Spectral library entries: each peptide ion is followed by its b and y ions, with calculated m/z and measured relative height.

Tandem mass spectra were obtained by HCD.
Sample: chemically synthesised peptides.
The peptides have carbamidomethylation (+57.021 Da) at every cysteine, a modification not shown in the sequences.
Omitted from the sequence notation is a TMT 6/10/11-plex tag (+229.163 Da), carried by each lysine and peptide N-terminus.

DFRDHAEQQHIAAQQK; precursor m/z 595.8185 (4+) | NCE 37
345.197 , 1200 = b1
376.276 , 1999 = y1
382.200 , 700 = b4 2+
410.202 , 400 = b8 3+
450.730 , 200 = b5 2+
452.888 , 400 = b9 3+
486.248 , 200 = b6 2+
498.574 , 2199 = b10 3+
504.334 , 2400 = y2
512.809 , 100 = y7 2+
536.269 , 600 = b11 3+
550.770 , 1200 = b7 2+
559.948 , 900 = b12 3+
583.627 , 300 = b13 3+
614.799 , 3000 = b8 2+
626.313 , 100 = b14 3+
632.393 , 1600 = y3
678.828 , 9999 = b9 2+
703.430 , 2600 = y4
747.358 , 3401 = b10 2+
763.394 , 300 = b4
774.467 , 4199 = y5
803.900 , 300 = b11 2+
839.418 , 200 = b12 2+
874.937 , 100 = b13 2+
887.551 , 600 = y6
1100.532 , 100 = b7
1228.591 , 100 = b8
1356.649 , 300 = b9

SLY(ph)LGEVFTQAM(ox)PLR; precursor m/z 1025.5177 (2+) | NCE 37
175.119 , 5698 = y1
288.203 , 400 = y2
317.202 , 9999 = b1
385.256 , 6498 = y3
430.286 , 7099 = b2
532.291 , 300 = y4
603.328 , 500 = y5
673.316 , 5698 = b3
786.400 , 2600 = b4
832.435 , 300 = y7
843.422 , 1500 = b5
972.464 , 5497 = b6
979.503 , 500 = y8
1071.532 , 3701 = b7
1078.571 , 200 = y9
1218.601 , 1300 = b8
1264.635 , 400 = y11
1319.649 , 200 = b9
1447.707 , 400 = b10
1518.744 , 700 = b11

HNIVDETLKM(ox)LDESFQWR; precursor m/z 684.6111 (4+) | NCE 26
175.119 , 1300 = y1
241.140 , 3501 = b2 2+
297.682 , 9999 = b3 2+
347.216 , 3000 = b4 2+
367.229 , 800 = b1
404.729 , 3401 = b5 2+
469.251 , 2400 = b6 2+
481.272 , 2099 = b2
489.257 , 1400 = y3
503.633 , 3501 = b9 3+
519.775 , 3701 = b7 2+
552.645 , 1500 = b10 3+
594.356 , 3401 = b3
693.424 , 2300 = b4
723.357 , 2300 = y5
754.945 , 1300 = b9 2+
792.906 , 4299 = y10 2+
828.463 , 1700 = b10 2+
849.448 , 2199 = y11 2+
852.400 , 1999 = y6
899.972 , 2199 = y12 2+
964.493 , 1300 = y13 2+
967.427 , 4299 = y7
1022.006 , 4899 = y14 2+
1071.541 , 1400 = y15 2+